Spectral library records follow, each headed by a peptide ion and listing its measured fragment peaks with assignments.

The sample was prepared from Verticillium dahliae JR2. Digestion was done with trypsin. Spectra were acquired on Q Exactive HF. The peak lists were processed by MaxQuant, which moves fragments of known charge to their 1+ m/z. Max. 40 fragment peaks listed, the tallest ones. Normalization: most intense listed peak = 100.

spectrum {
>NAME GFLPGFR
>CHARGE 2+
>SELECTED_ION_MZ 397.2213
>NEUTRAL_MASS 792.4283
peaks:
70.066[16] "imm. P"
72.082[5]
74.061[1]
84.082[2]
86.097[69] "imm. L/I"
94.890[1]
115.087[1]
120.081[18] "imm. F"
120.090[1]
129.103[2]
136.076[1]
155.082[5] "internal PG"
158.092[1] "y1-NH3"
175.119[12] "y1"
177.102[55] "a2"
183.149[2]
205.097[35] "b2"
215.103[1]
223.599[2]
238.634[22] "y4^2"
254.149[1]
255.146[1]
273.160[1]
295.178[1] "y5^2"
302.150[3] "internal PGF"
305.161[1] "y2-NH3"
318.179[2] "b3"
322.188[1] "y2"
344.975[3]
362.186[1] "y3-NH3"
379.208[14] "y3"
416.223[1]
458.255[1]
459.231[8] "y4-NH3"
476.261[100] "y4"
589.345[11] "y5"
}
Est. probability: 0.99

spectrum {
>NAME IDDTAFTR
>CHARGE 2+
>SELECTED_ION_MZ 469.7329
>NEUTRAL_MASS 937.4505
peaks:
69.071[4]
70.066[19]
72.081[8]
84.045[8]
84.081[13]
86.097[100] "imm. L/I"
101.072[6]
102.055[7]
110.072[6]
120.081[9] "imm. F"
129.066[2]
129.103[10]
132.081[5]
136.076[4]
145.097[2]
147.113[6]
157.134[4]
158.093[3] "y1-NH3"
170.060[5]
173.128[6]
175.119[14] "y1"
183.113[6]
183.149[5]
197.129[5]
201.123[16] "a2"
214.155[4]
216.113[3]
229.117[9] "b2"
234.145[5]
244.107[4]
259.141[2] "y2-NH3"
344.145[2] "b3"
423.234[6] "y3"
444.284[5]
494.270[12] "y4"
551.292[5]
595.320[22] "y5"
710.346[23] "y6"
807.361[4] "y7-H2O"
825.370[29] "y7"
}
Est. probability: 0.99

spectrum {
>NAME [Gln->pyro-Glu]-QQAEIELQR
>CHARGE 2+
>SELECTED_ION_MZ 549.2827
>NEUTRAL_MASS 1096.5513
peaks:
120.081[12]
128.107[3]
129.066[3]
129.102[12]
136.076[17]
143.118[7]
147.113[7]
171.113[5]
173.129[54]
175.119[25] "y1"
199.181[5]
201.088[11]
201.123[21]
203.085[4]
212.103[3] "a2"
215.139[3]
234.146[5]
240.098[12] "b2"
249.124[4]
249.160[7]
303.177[4] "y2"
311.135[13] "b3"
416.258[8] "y3"
440.178[7] "b4"
532.289[5]
545.305[20] "y4"
589.317[4]
658.390[21] "y5"
694.374[3]
720.355[3]
755.435[4]
787.426[6] "y6"
822.447[5]
858.463[5] "y7"
1144.593[6]
1273.627[7]
1344.666[37]
1426.713[7]
1443.736[100]
1542.803[5]
}
Est. probability: 0.99